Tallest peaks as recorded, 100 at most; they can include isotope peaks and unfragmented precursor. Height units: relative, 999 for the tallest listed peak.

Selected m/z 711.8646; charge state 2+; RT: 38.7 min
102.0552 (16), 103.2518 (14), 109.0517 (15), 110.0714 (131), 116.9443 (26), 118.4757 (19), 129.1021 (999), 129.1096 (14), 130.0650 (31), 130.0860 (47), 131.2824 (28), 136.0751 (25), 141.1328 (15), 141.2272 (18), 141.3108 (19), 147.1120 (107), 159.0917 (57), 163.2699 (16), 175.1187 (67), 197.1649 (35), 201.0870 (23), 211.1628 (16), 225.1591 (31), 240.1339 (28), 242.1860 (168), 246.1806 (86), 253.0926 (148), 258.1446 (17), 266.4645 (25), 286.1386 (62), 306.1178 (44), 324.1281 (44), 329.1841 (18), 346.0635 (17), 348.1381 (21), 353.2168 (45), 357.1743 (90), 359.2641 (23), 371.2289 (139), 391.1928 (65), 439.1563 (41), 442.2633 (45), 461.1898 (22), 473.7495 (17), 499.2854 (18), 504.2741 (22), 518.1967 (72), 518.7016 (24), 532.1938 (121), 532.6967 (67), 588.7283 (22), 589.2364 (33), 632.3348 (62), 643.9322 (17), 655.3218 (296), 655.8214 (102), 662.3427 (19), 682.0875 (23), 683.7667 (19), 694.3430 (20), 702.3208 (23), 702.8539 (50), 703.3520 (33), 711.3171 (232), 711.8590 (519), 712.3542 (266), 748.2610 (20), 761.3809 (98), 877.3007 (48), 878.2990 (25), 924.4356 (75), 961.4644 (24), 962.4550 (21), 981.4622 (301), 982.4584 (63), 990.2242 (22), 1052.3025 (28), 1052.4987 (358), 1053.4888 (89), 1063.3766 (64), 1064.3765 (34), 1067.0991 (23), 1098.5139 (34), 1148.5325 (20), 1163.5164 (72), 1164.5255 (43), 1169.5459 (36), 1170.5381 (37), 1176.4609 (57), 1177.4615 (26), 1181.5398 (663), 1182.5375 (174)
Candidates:
1. LKEAGYEQLSER (0.99)
Modified residues: none; Precursor mass error: -0.3 ppm; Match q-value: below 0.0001; Organism: Marchantia polymorpha; Neutral mass: 1421.715 Da
Fragment assignments:
175.12 y1 +R
391.19 y3 +SE
504.27 y4 +L
632.33 y5 +Q
761.38 y6 +E
924.44 y7 +Y
981.46 y8 +G
1052.50 y9 +A
1181.54 y10 +E
655.32 y11^2 +K
242.19 b2 +LK
371.23 b3 +E
442.26 b4 +A
499.29 b5 +G
225.16 b2-NH3
353.22 b3-H2O
702.85 precursor-H2O^2
711.86 precursor^2
201.09 int(EA)
240.13 int(KE-H2O)
258.14 int(KE)
329.18 int(KEA)
102.06 imm E
136.08 imm Y
655.82 y11^2 13C
703.35 precursor-H2O^2 13C
712.35 precursor^2 13C
982.46 y8 13C
1182.54 y10 13C
Looks chimeric with: HDAHGDDEWIVK [z=2] - y1 147.11, y2 246.18, b2 253.09, b3 324.13, y3 359.26, b4 461.19, b7 748.26, b8 877.30, y8 961.46, y9 1098.51, b10 1176.46

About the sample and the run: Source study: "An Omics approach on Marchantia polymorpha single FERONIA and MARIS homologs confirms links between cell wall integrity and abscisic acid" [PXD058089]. The analysed material came from Marchantia polymorpha. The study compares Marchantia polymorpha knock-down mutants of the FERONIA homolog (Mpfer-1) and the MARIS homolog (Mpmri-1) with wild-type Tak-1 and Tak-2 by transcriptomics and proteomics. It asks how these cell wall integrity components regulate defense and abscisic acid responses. Experimental condition: run type: fraction series; material: thallus with rhizoids; pooled conditions: Tak-1, Tak-2, Mpfer-1, Mpmri-1; extract: strong cation exchange fractionation; fraction: SCX fraction 8. Proteolysis was carried out with trypsin. Setup: Q Exactive Plus, HCD.